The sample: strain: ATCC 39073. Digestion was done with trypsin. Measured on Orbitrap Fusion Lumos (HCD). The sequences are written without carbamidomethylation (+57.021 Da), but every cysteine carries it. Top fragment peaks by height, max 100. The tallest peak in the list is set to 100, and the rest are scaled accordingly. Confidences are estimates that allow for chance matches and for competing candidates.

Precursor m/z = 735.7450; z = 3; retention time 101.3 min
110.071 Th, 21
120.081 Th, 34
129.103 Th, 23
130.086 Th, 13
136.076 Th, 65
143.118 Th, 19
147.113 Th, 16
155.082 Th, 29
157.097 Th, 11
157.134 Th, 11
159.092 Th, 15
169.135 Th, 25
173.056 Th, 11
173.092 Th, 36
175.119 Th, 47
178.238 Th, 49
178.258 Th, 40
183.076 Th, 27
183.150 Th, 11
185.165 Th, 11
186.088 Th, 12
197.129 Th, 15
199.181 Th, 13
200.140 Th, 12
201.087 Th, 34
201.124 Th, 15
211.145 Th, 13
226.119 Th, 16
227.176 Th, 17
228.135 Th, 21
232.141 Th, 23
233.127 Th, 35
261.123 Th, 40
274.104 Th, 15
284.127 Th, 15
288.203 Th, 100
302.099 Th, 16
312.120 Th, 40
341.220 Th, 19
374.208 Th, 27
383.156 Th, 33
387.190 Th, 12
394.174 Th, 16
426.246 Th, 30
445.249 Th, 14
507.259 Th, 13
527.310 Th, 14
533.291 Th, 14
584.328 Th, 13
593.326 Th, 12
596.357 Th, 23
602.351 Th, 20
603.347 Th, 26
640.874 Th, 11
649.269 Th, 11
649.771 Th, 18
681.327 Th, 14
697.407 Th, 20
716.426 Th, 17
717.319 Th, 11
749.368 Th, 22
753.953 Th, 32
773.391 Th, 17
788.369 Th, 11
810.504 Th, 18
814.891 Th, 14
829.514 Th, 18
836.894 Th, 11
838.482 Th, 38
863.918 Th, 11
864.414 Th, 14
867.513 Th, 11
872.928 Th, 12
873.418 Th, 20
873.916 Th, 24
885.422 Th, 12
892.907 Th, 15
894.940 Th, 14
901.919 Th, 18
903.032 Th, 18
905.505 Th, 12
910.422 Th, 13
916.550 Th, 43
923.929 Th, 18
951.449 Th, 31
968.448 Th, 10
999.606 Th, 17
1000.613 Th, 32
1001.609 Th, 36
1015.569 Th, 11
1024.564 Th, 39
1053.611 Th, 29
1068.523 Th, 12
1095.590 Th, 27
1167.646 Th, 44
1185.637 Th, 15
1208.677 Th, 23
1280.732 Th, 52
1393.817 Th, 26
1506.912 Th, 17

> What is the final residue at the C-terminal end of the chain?
It is arginine (R).

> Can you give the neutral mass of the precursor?
Applying (m/z − 1.00728) × 3 yields 2204.213 Da.

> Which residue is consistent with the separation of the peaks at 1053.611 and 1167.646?
Gap of 114.035 observed, consistent with residue mass 114.043 for asparagine (N).

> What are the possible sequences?
EAEAANILILNHSLLLSDIR, probability 99%

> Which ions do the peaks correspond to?
m/z 175.119: y1+ +R
m/z 288.203: y2+ +I
m/z 603.347: y5+ +LSD
m/z 716.426: y6+ +L
m/z 829.514: y7+ +L
m/z 916.550: y8+ +S
m/z 1053.611: y9+ +H
m/z 527.310: y9++
m/z 1167.646: y10+ +N
m/z 584.328: y10++
m/z 1280.732: y11+ +L
m/z 640.874: y11++
m/z 1393.817: y12+ +I
m/z 697.407: y12++
m/z 1506.912: y13+ +L
m/z 753.953: y13++
m/z 810.504: y14++ +I
m/z 867.513: y15++ +N
m/z 903.032: y16++ +A
m/z 201.087: b2+ +EA
m/z 183.076: b2-H2O+
m/z 312.120: b3-H2O+
m/z 383.156: b4-H2O+
m/z 681.327: b7-H2O+
m/z 173.092: a2+
m/z 341.220: NIL internal
m/z 110.071: imm(H)

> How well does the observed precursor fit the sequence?
Calculated m/z 735.7461 implies an error of -1.5 ppm.